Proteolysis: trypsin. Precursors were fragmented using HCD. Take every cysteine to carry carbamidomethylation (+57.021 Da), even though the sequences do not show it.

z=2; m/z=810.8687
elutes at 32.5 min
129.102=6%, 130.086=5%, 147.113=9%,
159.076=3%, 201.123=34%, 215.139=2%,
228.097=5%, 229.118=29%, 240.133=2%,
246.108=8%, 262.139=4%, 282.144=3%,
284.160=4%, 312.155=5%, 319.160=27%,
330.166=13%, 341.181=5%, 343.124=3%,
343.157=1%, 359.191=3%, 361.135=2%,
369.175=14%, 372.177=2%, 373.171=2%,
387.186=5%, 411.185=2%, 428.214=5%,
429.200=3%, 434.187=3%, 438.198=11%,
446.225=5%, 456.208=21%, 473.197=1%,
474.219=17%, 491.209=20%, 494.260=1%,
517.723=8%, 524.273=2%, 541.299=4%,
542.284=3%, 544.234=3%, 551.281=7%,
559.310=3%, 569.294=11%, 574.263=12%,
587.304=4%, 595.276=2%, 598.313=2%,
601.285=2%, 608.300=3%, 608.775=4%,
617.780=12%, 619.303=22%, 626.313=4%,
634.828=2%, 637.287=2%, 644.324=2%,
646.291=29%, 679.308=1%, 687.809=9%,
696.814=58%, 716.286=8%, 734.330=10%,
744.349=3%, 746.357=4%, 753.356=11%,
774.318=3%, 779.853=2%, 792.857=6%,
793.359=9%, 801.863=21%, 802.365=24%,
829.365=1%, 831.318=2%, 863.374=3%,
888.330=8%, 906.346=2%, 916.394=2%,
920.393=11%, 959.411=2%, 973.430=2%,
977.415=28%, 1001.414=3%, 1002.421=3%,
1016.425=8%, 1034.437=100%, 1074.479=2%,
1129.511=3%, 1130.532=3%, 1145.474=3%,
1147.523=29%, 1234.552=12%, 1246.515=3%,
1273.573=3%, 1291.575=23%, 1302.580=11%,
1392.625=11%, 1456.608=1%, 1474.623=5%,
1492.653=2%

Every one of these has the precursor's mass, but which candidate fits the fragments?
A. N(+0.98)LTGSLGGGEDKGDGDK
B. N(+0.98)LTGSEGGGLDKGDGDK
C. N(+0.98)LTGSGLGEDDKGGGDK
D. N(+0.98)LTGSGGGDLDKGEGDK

A
Totals of matched b and y ions: 30 for A, 25 for B, 21 for C and 18 for D.

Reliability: 99%
Fragment matches: 129.102 (y1-18) | 130.086 (y1-17) | 147.113 (y1) | 159.076 (int TG) | 201.123 (a2) | 215.139 (int LT) | 228.097 (int TGS-18) | 229.118 (b2) | 246.108 (int TGS) | 262.139 (y2) | 312.155 (b3-18) | 319.160 (y3) | 330.166 (b3) | 359.191 (a4) | 369.175 (b4-18) | 373.171 (int EDK) | 387.186 (b4) | 434.187 (y4) | 446.225 (a5) | 456.208 (b5-18) | 473.197 (y5-18) | 474.219 (b5) | 491.209 (y5) | 517.723 (y11^2+) | 559.310 (a6) | 569.294 (b6-18) | 574.263 (y12^2+) | 587.304 (b6) | 608.775 (y13-18^2+) | 617.780 (y13^2+) | 619.303 (y6) | 626.313 (b7-18) | 637.287 (y14-18^2+) | 644.324 (b7) | 646.291 (y14^2+) | 687.809 (y15-18^2+) | 696.814 (y15^2+) | 734.330 (y7) | 744.349 (y16-18^2+) | 753.356 (y16^2+) | 801.863 (parent-18^2+) | 802.365 (parent-18^2+ isotope) | 863.374 (y8) | 920.393 (y9) | 959.411 (y10-18) | 977.415 (y10) | 1016.425 (y11-18) | 1034.437 (y11) | 1129.511 (y12-18) | 1130.532 (b12) | 1147.523 (y12) | 1234.552 (y13) | 1273.573 (y14-18) | 1291.575 (y14) | 1302.580 (b14) | 1392.625 (y15) | 1456.608 (b16-18) | 1474.623 (b16)